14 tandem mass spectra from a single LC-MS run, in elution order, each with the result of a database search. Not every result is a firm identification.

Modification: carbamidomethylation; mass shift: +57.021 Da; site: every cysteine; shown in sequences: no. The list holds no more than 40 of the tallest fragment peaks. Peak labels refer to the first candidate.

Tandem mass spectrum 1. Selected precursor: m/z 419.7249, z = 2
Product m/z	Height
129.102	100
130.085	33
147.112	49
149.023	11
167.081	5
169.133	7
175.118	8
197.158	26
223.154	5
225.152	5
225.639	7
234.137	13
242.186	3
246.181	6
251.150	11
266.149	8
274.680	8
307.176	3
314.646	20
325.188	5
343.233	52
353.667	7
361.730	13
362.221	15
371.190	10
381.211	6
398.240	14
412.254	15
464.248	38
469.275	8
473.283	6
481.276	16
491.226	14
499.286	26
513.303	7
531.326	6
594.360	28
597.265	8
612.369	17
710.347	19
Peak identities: y(1) +K (147.112); y(2) +V (246.181); y(3) +P (343.233); y(5) +SS(ph) (597.265); y(6) +L (710.347); b(2) +KL (242.186); y(1)-18 (129.102); y(1)-17 (130.085); y(4)-98 (412.254); y(5)-98 (499.286); y(6)-98 (612.369); b(4)-98 (398.240); b(6)-98 (594.360)
Peptide call: KLSS(ph)PVK - very likely, 95%; alternatively KLS(ph)SPVK - long shot, 5%
Modified residues: phosphorylation on S4; Chemical formula: C34H64N9O13P; Calculated mass: 837.4361 Da; Protein's organism: Homo sapiens; Stretches of unproven order: S3-S4

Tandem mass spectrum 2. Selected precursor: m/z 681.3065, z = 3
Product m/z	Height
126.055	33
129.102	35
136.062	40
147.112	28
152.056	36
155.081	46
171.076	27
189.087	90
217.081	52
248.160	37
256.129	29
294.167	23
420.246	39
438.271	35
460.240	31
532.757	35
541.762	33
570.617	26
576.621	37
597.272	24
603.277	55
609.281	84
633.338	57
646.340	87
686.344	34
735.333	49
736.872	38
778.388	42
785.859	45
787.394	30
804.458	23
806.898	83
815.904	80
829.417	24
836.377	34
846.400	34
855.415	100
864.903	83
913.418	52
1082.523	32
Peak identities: y(1) +K (147.112); y(2) +T (248.160); y(4) +TA (420.246); y(6) +PE (646.340); y(13)^2+ (735.333); y(14)^2+ +T (785.859); y(15)^2+ +T (836.377); y(17)^2+ +PG (913.418); y(17)^3+ (609.281); b(2) +SE (217.081); y(1)-18 (129.102); y(13)-98^2+ (686.344); y(14)-98^2+ (736.872); y(15)-98^2+ (787.394); y(16)-98^2+ (815.904); a(2) (189.087); int(PG) (155.081); int(PGT) (256.129)
Peptide call: SEPGTTSTQRPSS(ph)PETATK - likely, 70%; alternatively SEPGTTSTQRPS(ph)SPETATK - long shot, 15%; alternatively SEPGTTS(ph)TQRPSSPETATK - long shot, 10%
Protein's organism: Homo sapiens

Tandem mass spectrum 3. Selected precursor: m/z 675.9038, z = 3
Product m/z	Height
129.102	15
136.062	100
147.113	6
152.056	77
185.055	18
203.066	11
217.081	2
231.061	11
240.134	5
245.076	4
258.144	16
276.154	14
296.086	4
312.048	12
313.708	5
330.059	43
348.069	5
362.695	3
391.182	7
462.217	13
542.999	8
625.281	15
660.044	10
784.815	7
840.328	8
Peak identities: y(1) +K (147.113); y(2) +E (276.154); y(3) +D (391.182); y(4) +A (462.217); y(5) +Y (625.281); b(2) +DD (231.061); y(1)-18 (129.102); y(2)-18 (258.144); y(13)-98^2+ (784.815); a(2) (203.066)
Peptide call: DDES(ph)DEKEDEEYADEK - very likely, 90%
Modified residues: phosphorylation on S4; Chemical formula: C77H113N18O44P; Calculated mass: 2024.6896 Da; Protein's organism: Homo sapiens; Stretches of unproven order: E3-E11

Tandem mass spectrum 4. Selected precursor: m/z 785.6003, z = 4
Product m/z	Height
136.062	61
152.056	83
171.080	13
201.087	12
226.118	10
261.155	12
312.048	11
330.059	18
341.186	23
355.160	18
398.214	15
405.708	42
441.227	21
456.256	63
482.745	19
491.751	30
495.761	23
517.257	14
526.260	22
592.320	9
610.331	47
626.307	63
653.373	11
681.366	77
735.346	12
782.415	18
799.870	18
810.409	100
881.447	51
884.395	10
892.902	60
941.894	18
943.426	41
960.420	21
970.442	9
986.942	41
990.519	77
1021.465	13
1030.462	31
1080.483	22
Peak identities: y(2) +NK (261.155); y(3) +H (398.214); y(5) +PM (626.307); y(9) (990.519); y(9)^2+ (495.761); y(17)^2+ (941.894); b(4) (456.256); b(6) +PG (610.331); b(7) +A (681.366); b(7)^2+ (341.186); b(8) +E (810.409); b(8)^2+ (405.708); b(9) +A (881.447); b(9)^2+ (441.227); b(10)^2+ +T (491.751); b(28)^3+ (960.420); y(14)-98^2+ (735.346); y(15)-98^2+ (799.870); y(17)-98^2+ (892.902); y(18)-98^2+ (943.426); y(19)-98^2+ (986.942); y(20)-98^2+ (1030.462); b(6)-18 (592.320); b(10)-18^2+ (482.745); b(11)-18^2+ (526.260); a(7) (653.373); a(8) (782.415); int(AE) (201.087); int(PGA) (226.118); int(AEPG) (355.160)
Peptide call: RVAEPGAEATSSTGEES(ph)GSEHPPAVPMHNK - toss-up, 55%; alternatively RVAEPGAEATSSTGEESGS(ph)EHPPAVPMHNK - toss-up, 45%
Protein's organism: Homo sapiens

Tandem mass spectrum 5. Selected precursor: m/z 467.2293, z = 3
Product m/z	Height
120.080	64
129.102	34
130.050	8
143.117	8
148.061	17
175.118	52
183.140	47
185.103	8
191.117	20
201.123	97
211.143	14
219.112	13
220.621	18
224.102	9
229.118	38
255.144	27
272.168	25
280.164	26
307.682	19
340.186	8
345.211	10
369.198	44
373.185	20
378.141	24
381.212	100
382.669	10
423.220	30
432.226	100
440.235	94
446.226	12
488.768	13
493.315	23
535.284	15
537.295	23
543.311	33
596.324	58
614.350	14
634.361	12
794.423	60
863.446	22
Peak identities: y(1) +R (175.118); y(3) +GH (369.198); y(3)^2+ (185.103); y(4) +A (440.235); y(4)^2+ (220.621); y(6) +GV (596.324); y(8) +PT (794.423); b(2) +VE (229.118); y(7)-18^2+ (340.186); y(9)-98 (863.446); y(9)-98^2+ (432.226); y(10)-98^2+ (488.768); y(11)-98^2+ (537.295); a(2) (201.123); int(PL) (211.143); int(PLS(ph)) (378.141)
Peptide call: VEPLS(ph)PTGVAGHR - near certain, 99%
Modified residues: phosphorylation on S5; Chemical formula: C57H95N18O21P; Calculated mass: 1398.6657 Da; Protein's organism: Homo sapiens; Stretches of unproven order: V1-E2, P3-S5, P6-T7, G8-V9, G11-H12

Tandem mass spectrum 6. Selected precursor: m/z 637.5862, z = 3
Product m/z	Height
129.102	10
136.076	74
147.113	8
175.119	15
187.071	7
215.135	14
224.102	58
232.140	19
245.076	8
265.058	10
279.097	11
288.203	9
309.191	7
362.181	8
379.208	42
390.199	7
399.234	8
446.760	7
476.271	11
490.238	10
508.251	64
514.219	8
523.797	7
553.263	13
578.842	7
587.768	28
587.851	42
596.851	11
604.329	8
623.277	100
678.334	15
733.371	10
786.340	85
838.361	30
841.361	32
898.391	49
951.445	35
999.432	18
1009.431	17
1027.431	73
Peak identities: y(1) +R (175.119); y(2) +G (232.140); y(3) +F (379.208); y(4) +E (508.251); y(5) +D (623.277); y(6) +Y (786.340); b(3) +IER (399.234); y(3)-17 (362.181); y(4)-18 (490.238); b(7)-98 (841.361); b(8)-98 (898.391); b(9)-98 (1027.431); b(9)-98^2+ (514.219); int(GE) (187.071); int(DE) (245.076); int(YD) (279.097); immonium Y (136.076)
Peptide call: IEREES(ph)DGEYDEFGR - near certain, 99%
Modified residues: phosphorylation on S6; Chemical formula: C76H112N21O35P; Calculated mass: 1909.7367 Da; Protein's organism: Homo sapiens; Stretches of unproven order: I1-R3, E4-E9

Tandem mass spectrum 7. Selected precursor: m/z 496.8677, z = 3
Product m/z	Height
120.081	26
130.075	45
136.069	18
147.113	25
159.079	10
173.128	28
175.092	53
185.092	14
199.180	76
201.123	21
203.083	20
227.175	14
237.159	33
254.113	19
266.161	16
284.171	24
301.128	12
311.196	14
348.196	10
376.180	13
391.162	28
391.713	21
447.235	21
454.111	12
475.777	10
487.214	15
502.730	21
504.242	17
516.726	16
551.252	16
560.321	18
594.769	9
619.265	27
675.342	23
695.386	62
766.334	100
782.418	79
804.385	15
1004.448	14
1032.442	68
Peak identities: y(1) +K (147.113); y(2) +H (284.171); y(3) +Y (447.235); y(4) +L (560.321); y(5) +D (675.342); y(6) +E (804.385); b(2) +MA (203.083); y(2)-18 (266.161); y(8)-98 (1004.448); y(8)-98^2+ (502.730); y(9)-98^2+ (551.252); y(10)-98^2+ (594.769); a(2) (175.092)
Peptide call: MASPS(ph)MEDLYHK - near certain, 98%
Modified residues: phosphorylation on S5; Chemical formula: C60H94N15O23PS2; Calculated mass: 1487.5826 Da; Protein's organism: Homo sapiens; Stretches of unproven order: M1-A2, S3-M6

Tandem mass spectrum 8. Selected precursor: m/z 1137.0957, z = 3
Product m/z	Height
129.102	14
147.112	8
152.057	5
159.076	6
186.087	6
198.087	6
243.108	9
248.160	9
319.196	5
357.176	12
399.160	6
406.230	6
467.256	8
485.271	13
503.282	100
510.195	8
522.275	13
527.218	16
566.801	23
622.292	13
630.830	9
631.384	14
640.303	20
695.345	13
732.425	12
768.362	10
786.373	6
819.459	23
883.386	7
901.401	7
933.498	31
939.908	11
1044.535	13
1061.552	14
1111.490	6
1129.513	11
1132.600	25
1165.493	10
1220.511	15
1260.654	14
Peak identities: y(1) +K (147.112); y(2) +T (248.160); y(3) +A (319.196); y(4) +S (406.230); y(5) +P (503.282); y(7) +TK (732.425); y(8) +S (819.459); y(9) +N (933.498); y(9)^2+ (467.256); y(10) +Q (1061.552); y(11) +A (1132.600); y(11)^2+ (566.801); y(13) +GA (1260.654); y(13)^2+ (630.830); y(14)^2+ +E (695.345); b(2) +GT (159.076); b(9) (786.373); b(10) +D (901.401); b(12) +LD (1129.513); y(1)-18 (129.102); y(5)-18 (485.271); y(10)-17 (1044.535); y(10)-18^2+ (522.275); b(3)-18 (198.087); b(6)-18 (399.160); b(7)-18 (527.218); b(8)-18 (640.303); b(9)-18 (768.362); b(10)-18 (883.386); b(12)-18 (1111.490); int(GQ) (186.087); int(QN) (243.108); int(LQD) (357.176)
Peptide call: GTGSGGQLQDLDCS(ph)S(ph)S(ph)DDEGAAQNSTKPSATK - likely, 75%; alternatively GTGS(ph)GGQLQDLDCS(ph)SS(ph)DDEGAAQNSTKPSATK - long shot, 5%; alternatively GTGS(ph)GGQLQDLDCSS(ph)S(ph)DDEGAAQNSTKPSATK - long shot, 5%; alternatively GTGS(ph)GGQLQDLDCS(ph)S(ph)SDDEGAAQNSTKPSATK - long shot, 5%
Protein's organism: Homo sapiens

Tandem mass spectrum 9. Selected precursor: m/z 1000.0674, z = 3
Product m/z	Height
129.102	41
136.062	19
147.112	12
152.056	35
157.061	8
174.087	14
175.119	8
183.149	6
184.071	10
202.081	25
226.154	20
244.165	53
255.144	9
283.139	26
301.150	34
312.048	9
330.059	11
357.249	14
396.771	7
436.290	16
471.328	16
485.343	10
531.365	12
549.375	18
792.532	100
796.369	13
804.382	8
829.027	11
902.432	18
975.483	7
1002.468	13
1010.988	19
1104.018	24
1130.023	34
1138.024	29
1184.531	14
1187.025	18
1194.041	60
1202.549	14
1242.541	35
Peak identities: y(1) +K (147.112); y(2) +P (244.165); y(3) +L (357.249); y(4) +K (485.343); y(7) +PPI (792.532); y(7)^2+ (396.771); b(2) +NS (202.081); b(3) +V (301.150); y(1)-18 (129.102); y(2)-18 (226.154); b(2)-18 (184.071); b(3)-18 (283.139); a(2) (174.087); int(PPIK) (436.290); int(PPIKL) (549.375)
Peptide call: NSVQS(ph)GES(ph)DSDEEEES(ph)KEPPIKLPK - long shot, 30%; alternatively NSVQSGES(ph)DS(ph)DEEEES(ph)KEPPIKLPK - long shot, 25%; alternatively NSVQS(ph)GESDS(ph)DEEEES(ph)KEPPIKLPK - long shot, 20%; alternatively NSVQS(ph)GES(ph)DS(ph)DEEEESKEPPIKLPK - long shot, 10%
Protein's organism: Homo sapiens

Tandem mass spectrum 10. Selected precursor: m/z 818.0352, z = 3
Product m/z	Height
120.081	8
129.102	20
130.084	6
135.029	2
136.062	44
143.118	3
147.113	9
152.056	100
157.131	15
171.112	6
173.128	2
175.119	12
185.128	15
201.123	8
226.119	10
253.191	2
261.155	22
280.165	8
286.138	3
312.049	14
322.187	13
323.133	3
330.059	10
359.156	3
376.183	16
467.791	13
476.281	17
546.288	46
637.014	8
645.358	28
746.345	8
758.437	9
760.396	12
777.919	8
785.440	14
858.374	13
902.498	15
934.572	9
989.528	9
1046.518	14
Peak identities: y(1) +K (147.113); y(2) +N (261.155); y(3) +D (376.183); y(5) +GI (546.288); y(6) +V (645.358); y(7) +L (758.437); y(9) +GS (902.498); y(10) +S (989.528); b(2) +LA (185.128); y(1)-18 (129.102); y(1)-17 (130.084); y(3)-17 (359.156); a(2) (157.131); int(GID) (286.138)
Peptide call: LAISGHLDSDDDS(ph)GSGSLVGIDNK - long shot, 35%; alternatively LAISGHLDS(ph)DDDSGSGSLVGIDNK - long shot, 25%; alternatively LAIS(ph)GHLDSDDDSGSGSLVGIDNK - long shot, 25%
Protein's organism: Homo sapiens

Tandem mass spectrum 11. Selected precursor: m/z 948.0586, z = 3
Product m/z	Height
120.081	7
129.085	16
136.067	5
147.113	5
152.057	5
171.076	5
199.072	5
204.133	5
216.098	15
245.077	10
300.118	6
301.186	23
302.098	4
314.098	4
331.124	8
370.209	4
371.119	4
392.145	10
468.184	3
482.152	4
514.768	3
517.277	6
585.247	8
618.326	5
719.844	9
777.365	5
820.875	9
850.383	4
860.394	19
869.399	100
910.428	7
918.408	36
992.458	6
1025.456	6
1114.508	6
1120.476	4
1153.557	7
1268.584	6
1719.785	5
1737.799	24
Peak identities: y(1) +K (147.113); y(2) +G (204.133); y(3) +P (301.186); y(4) +S(ph) (468.184); b(2) +TN (216.098); b(3) +D (331.124); y(4)-98 (370.209); y(5)-98 (517.277); y(6)-98 (618.326); y(8)-98 (910.428); y(9)-98 (1025.456); y(10)-98 (1153.557); y(11)-98 (1268.584); y(13)-98^2+ (719.844); y(14)-98^2+ (777.365); y(15)-98^2+ (820.875); y(16)-98 (1737.799); y(16)-98^2+ (869.399); y(18)-98^2+ (992.458); y(20)-98^2+ (1114.508); b(2)-17 (199.072); b(3)-17 (314.098); b(4)-17 (371.119); int(ED) (245.077); int(PSD) (300.118); int(DGE) (302.098); int(DEF) (392.145); int(PSDGLD) (585.247); immonium F (120.081)
Peptide call: TNDGEDEFVPSDGLDKDEYTFS(ph)PGK - near certain, 99%
Modified residues: phosphorylation on S22; Chemical formula: C119H173N28O51P; Calculated mass: 2841.1542 Da; Protein's organism: Homo sapiens; Stretches of unproven order: T1-N2, G4-F21

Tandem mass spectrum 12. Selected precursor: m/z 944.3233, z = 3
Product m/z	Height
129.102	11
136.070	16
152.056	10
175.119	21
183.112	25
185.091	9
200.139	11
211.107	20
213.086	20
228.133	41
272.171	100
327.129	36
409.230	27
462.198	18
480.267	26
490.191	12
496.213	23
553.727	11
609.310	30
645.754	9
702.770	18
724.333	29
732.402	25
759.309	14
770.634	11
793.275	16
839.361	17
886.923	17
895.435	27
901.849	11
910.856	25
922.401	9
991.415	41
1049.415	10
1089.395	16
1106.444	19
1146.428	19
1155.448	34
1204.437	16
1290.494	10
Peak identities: y(1) +R (175.119); y(2) +P (272.171); y(3) +H (409.230); y(4) +A (480.267); y(5) +E (609.310); y(6) +D (724.333); y(7) +D (839.361); b(2) +IN (228.133); y(8)-98 (922.401); y(9)-98 (1089.395); b(2)-17 (211.107); a(2) (200.139); int(PD-28) (185.091); int(PD) (213.086); int(NPD) (327.129); int(PDNY) (490.191)
Peptide call: INPDNYGMDLNS(ph)DDS(ph)T(ph)DDEAHPR - toss-up, 60%; alternatively INPDNY(ph)GMDLNSDDS(ph)T(ph)DDEAHPR - long shot, 35%
Protein's organism: Homo sapiens

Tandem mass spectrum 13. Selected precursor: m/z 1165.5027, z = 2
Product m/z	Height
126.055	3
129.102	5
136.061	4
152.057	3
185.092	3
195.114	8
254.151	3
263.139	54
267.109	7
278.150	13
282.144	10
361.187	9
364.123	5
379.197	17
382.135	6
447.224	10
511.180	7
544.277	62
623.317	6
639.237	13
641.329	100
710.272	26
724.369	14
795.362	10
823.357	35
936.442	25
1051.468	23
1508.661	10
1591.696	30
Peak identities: y(2) +PF (263.139); y(4) +PS (447.224); y(5) +P (544.277); y(6) +P (641.329); b(2) +HE (267.109); b(3) +D (382.135); b(4) +E (511.180); b(5) +Q (639.237); b(6) +A (710.272); b(7) +L (823.357); b(8) +L (936.442); b(9) +D (1051.468); b(13) (1508.661); y(6)-18 (623.317); y(7)-98 (724.369); b(3)-18 (364.123); b(14)-98 (1591.696); a(7) (795.362); int(PS) (185.092); int(PP) (195.114); int(PPS) (282.144); int(PPPS) (379.197)
Peptide call: HEDEQALLDQNSQT(ph)PPPSPF - very likely, 90%; alternatively HEDEQALLDQNS(ph)QTPPPSPF - long shot, 10%
Modified residues: phosphorylation on T14; Chemical formula: C97H145N26O39P; Calculated mass: 2328.9900 Da; Protein's organism: Homo sapiens; Stretches of unproven order: H1-E2, Q10-Q13, P17-S18, P19-F20

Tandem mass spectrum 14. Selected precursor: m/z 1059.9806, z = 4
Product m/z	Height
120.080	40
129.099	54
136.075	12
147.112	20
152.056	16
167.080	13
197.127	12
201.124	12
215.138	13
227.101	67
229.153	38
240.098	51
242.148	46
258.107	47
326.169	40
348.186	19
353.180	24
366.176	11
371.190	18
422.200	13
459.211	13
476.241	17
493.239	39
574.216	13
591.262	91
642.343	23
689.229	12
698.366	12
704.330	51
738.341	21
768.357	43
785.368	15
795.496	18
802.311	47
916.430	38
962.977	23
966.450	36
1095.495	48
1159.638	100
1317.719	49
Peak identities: y(1) +K (147.112); y(3) +SN (348.186); y(4) +Q (476.241); y(5) +D (591.262); y(6) +F (738.341); y(8) +DL (966.450); y(9) +E (1095.495); b(2) +EQ (258.107); b(3) +L (371.190); y(4)-17 (459.211); y(16)-98^2+ (916.430); b(2)-18 (240.098); b(3)-18 (353.180); b(7)-18 (768.357); int(LS) (201.124); int(PE) (227.101); int(QL) (242.148); int(PEV) (326.169); immonium F (120.080)
Peptide call: EQLSAQELMESGLQIQKS(ph)PEPEVLS(ph)TQEDLFDQSNK selected as M+1 - toss-up, 45%; alternatively EQLSAQELMES(ph)GLQIQKSPEPEVLS(ph)TQEDLFDQSNK selected as M+1 - long shot, 15%; alternatively EQLSAQELMES(ph)GLQIQKS(ph)PEPEVLSTQEDLFDQSNK selected as M+1 - long shot, 10%; alternatively EQLSAQELMESGLQIQKS(ph)PEPEVLST(ph)QEDLFDQSNK selected as M+1 - long shot, 5%

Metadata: The analysed material came from Homo sapiens. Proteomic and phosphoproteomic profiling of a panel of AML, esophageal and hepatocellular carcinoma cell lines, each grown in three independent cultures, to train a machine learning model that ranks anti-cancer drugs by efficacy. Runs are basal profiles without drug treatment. Sample details: material: cancer cell line. Proteolysis was carried out with trypsin. Instrument of acquisition: Q Exactive Plus.